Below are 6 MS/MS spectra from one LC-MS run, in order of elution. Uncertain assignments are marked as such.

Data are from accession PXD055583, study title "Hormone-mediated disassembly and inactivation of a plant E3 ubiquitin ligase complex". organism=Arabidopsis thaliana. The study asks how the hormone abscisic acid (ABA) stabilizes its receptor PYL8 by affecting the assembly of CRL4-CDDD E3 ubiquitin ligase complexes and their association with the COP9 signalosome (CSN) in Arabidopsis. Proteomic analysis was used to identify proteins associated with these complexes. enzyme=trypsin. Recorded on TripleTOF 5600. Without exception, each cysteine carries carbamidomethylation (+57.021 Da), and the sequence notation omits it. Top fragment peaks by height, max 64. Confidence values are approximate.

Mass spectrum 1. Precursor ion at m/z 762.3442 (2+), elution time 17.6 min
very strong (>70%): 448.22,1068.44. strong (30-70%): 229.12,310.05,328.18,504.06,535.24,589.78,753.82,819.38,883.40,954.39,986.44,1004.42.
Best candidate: VEVQNANM(ox)SSGDEK
Certainty: 0.90
Mods: oxidation on M8
Elemental formula: C59H98N18O27S
Neutral mass: 1522.674 Da
Order taken from the database: V1-E2, V3-Q4, A6-S9, S10-K14
Matched peaks: y10 1068.44 | b2 229.12 | y5 535.24 | prec-NH3 2+ 753.82 | y9 954.39

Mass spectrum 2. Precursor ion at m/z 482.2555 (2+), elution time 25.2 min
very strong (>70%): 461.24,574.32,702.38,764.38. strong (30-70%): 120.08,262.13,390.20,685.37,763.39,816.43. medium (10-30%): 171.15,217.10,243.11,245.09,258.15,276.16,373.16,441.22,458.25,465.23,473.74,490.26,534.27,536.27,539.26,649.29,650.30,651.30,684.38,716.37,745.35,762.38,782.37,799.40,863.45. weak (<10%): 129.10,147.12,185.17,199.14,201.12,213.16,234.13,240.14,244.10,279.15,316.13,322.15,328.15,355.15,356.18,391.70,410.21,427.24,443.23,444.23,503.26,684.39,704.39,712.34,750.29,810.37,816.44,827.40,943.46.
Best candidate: FNQLANEK
Certainty: 0.98
Mods: none
Elemental formula: C42H66N12O14
Neutral mass: 962.496 Da
Order taken from the database: E7-K8
Matched peaks: y4 461.24 | y5 574.32 | y6 702.38 | Imm-F 120.08 | y7 816.43 | y3 390.20 | y6-NH3 685.37 | y7-NH3 799.40 | prec-NH3 2+ 473.74 | b2-NH3 245.09 | y6-H2O 684.38 | y2-H2O 258.15 | y2 276.16 | b4 503.26 | y5-NH3 2+ 279.15 | y4-H2O 443.23

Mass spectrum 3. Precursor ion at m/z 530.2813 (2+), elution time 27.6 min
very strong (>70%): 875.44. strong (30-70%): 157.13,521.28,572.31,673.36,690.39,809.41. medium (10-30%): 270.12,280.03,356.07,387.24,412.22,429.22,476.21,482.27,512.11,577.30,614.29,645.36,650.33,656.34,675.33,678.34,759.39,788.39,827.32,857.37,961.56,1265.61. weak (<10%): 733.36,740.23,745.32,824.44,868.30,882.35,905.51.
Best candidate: AISDTPNSVR
Certainty: 0.80
Neutral mass: 1058.548 Da
Matched peaks: y8 875.44 | y6 673.36 | y5 572.31 | prec-H2O 2+ 521.28 | a2 157.13 | y6-NH3 656.34 | y7 788.39

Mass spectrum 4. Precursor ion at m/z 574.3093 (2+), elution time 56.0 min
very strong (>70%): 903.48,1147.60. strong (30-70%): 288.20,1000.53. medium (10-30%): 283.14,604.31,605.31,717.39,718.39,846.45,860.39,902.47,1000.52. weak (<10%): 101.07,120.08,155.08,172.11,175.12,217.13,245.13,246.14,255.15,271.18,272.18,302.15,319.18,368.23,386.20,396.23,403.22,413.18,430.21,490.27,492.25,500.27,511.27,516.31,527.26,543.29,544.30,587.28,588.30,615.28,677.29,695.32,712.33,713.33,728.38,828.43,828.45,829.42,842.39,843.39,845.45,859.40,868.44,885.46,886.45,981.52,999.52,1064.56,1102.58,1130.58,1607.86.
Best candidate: FPGQLNSDLR with an M+1 precursor
Certainty: 0.90
Mods: none
Elemental formula: C50H79N15O16
Neutral mass: 1146.604 Da (M+1 peak)
Order taken from the database: none
Matched peaks: y8 isotope 903.48 | y2 288.20 | y9 isotope 1000.53 | y6 isotope 718.39 | y8 902.47 | b8 isotope 860.39 | y5 isotope 605.31 | y5 604.31 | y6 717.39 | y9 isotope 1000.52 | y7 isotope 846.45 | internal-PGQ 283.14 | y4 490.27 | y9 2+ 500.27 | b8 859.40 | Imm-F 120.08 | a2 217.13 | b4 430.21 | b2 245.13 | y7 845.45 | y3 403.22 | y9-H2O 981.52 | y1 175.12 | b4-NH3 413.18 | internal-PGQL 396.23 | y8-NH3 885.46 | y2-NH3 271.18 | y7-NH3 828.43 | y3-NH3 386.20 | y5-NH3 587.28 | y9 999.52 | b3 302.15 | Imm-Q 101.07 | b5 543.29

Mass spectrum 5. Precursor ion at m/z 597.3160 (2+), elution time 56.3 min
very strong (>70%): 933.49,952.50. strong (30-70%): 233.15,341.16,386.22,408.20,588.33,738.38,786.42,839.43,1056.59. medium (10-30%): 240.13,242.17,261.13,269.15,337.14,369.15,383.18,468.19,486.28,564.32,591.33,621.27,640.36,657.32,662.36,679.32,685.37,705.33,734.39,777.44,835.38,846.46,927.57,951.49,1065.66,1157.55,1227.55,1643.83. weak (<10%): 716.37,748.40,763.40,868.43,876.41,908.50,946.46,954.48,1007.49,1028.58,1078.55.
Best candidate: M(ox)IFTGEIPNR
Certainty: 0.50
Neutral mass: 1192.617 Da
Matched peaks: y8 933.49 | y7 786.42 | y3 386.22 | b3 408.20 | b2 261.13 | y6 685.37

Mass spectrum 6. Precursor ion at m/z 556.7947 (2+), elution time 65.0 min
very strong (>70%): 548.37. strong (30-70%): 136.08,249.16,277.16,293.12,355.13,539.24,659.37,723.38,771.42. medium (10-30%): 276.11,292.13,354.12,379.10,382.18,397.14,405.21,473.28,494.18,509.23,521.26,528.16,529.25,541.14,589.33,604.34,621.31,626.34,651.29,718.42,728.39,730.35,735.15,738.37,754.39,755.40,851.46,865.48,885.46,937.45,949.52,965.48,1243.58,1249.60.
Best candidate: no peptide assigned
Neutral mass: 1111.575 Da